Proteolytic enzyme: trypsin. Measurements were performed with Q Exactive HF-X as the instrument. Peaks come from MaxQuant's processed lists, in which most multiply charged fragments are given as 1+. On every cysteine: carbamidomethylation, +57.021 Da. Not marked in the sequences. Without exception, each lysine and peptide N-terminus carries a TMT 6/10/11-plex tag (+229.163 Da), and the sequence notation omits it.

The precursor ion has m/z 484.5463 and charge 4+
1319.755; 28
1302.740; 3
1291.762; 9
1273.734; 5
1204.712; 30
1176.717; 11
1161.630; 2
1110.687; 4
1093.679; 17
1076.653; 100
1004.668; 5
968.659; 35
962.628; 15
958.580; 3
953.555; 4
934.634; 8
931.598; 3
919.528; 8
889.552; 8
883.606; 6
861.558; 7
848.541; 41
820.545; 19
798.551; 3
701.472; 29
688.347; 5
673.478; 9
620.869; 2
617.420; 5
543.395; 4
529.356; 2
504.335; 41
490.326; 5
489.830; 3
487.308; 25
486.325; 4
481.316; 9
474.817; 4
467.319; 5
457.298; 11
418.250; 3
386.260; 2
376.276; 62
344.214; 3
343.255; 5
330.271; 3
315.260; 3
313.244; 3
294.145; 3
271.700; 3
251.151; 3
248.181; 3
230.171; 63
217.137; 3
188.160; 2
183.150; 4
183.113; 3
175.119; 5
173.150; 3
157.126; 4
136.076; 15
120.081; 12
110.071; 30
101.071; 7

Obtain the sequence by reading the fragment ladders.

A precursor at m/z 484.5463 with charge 4+ means a neutral mass of 1934.156 Da.

y ions in order from the C-terminus, measured from water plus a proton (19.018):
y1 376.276: +357.258 = K(+229.16)
y2 504.335: +128.059 = Q
y3 617.420: +113.085 = L/I
What is left from the last y ion to MH+: 1317.74 = an open gap

For the b series, read from the N-terminus and start from a proton (1.007):
b1 344.214: +343.207 = N with the terminal +229.16
b2 701.472: +357.258 = K(+229.16)
b3 848.541: +147.069 = F
b5 1076.653: +228.112 = a gap, perhaps D + L/I, or E + V, or M + P
b6 1204.712: +128.059 = Q

b 1204.712 plus y 617.420 differs from the neutral mass plus two protons by 114.04 = N

These steps get as far as NKF[gap 228.112]QNLQK, leaving the gaps open. L = Leu or Ile.

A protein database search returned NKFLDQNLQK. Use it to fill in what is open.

Gap 228.112 -> LD (228.111)
Peptide mass: 1934.156 Da (calculated).

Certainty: confident, 99%
Fragment matches:
ion	m/z
immonium Q	101.071
immonium F	120.081
cleaved tag	230.171
b1	344.214
y1	376.276
b4²⁺	481.316
y2-H2O	486.325
y2-NH3	487.308
y2	504.335
y3	617.420
a2	673.478
b2	701.472
a3	820.545
b3	848.541
b5	1076.653
a6	1176.717
b6	1204.712